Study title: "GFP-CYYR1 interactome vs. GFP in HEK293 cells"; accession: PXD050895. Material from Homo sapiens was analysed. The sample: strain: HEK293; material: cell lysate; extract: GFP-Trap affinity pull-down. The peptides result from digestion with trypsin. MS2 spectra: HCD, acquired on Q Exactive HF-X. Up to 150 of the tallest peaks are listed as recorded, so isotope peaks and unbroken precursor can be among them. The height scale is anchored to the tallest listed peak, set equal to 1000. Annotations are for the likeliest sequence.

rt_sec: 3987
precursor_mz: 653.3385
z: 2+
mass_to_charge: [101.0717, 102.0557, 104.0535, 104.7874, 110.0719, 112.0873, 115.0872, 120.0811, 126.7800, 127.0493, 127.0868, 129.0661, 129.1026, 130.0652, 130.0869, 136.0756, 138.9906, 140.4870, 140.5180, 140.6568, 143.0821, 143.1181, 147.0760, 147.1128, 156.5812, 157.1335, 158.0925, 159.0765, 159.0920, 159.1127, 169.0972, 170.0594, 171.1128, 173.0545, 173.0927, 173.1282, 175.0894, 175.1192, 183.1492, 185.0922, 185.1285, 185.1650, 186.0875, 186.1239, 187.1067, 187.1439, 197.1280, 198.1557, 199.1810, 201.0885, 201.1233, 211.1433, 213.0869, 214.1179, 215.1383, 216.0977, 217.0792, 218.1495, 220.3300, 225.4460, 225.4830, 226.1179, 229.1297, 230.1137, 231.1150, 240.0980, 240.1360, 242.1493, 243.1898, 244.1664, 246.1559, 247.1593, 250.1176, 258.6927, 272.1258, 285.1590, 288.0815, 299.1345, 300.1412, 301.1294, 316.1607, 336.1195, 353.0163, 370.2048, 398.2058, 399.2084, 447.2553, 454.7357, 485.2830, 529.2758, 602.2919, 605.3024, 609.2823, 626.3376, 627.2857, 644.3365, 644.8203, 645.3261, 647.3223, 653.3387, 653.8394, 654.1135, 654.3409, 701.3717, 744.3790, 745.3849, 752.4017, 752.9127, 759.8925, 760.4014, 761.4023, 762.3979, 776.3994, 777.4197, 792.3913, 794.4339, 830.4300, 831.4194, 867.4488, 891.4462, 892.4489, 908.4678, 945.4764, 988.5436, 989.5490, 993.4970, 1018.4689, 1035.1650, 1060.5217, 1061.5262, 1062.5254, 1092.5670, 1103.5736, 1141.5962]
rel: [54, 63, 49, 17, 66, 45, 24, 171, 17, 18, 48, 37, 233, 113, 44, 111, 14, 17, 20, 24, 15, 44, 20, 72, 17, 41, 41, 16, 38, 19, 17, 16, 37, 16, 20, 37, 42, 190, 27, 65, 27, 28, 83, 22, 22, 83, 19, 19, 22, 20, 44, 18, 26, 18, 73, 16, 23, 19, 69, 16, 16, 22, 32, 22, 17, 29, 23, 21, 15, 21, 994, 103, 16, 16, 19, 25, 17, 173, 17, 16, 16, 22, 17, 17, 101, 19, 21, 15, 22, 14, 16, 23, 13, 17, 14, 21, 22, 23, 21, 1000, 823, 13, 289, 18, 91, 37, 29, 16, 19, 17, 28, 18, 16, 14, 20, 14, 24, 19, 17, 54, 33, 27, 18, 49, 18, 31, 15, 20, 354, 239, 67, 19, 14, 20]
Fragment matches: 175.1192 -> y1 +R | 246.1559 -> y2 +A | 761.4023 -> y6 | 908.4678 -> y7 +F | 454.7357 -> y7 2+ | 185.0922 -> b2 +[+42.0106]-AA | 299.1345 -> b3 +N | 398.2058 -> b4 +V | 1060.5217 -> b9 | 158.0925 -> y1-NH3 | 229.1297 -> y2-NH3 | 647.3223 -> y5-NH3 | 744.3790 -> y6-NH3 | 891.4462 -> y7-NH3 | 1103.5736 -> y9-H2O | 644.3365 -> prec-H2O 2+ | 644.8203 -> prec-NH3 2+ | 653.3387 -> prec 2+ | 186.0875 -> internal AN | 186.1239 -> internal NV-CO | 214.1179 -> internal NV | 112.0873 -> imm(R-NH3) | 120.0811 -> imm(F) | 247.1593 -> y2 isotope | 300.1412 -> b3 isotope | 399.2084 -> b4 isotope | 645.3261 -> prec-NH3 2+ isotope | 653.8394 -> prec 2+ isotope | 654.3409 -> prec 2+ 2nd isotope | 745.3849 -> y6-NH3 isotope | 892.4489 -> y7-NH3 isotope | 1061.5262 -> b9 isotope | 1062.5254 -> b9 2nd isotope
Candidate sequences:
1) [+42.0106]-AANVFPFRDAR (prob. 0.99)
Molecular formula: C59H88N18O16
Monoisotopic mass: 1304.6626 Da
Intensity explained: 64%
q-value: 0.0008
Protein: Actin-related protein 5 (ACTR5, Q9H9F9)
Position in protein: 2-12
Protein's organism: Homo sapiens
Precursor neutral mass: 1304.662 Da
Residues the ladder does not order: A1-A2, P6-D9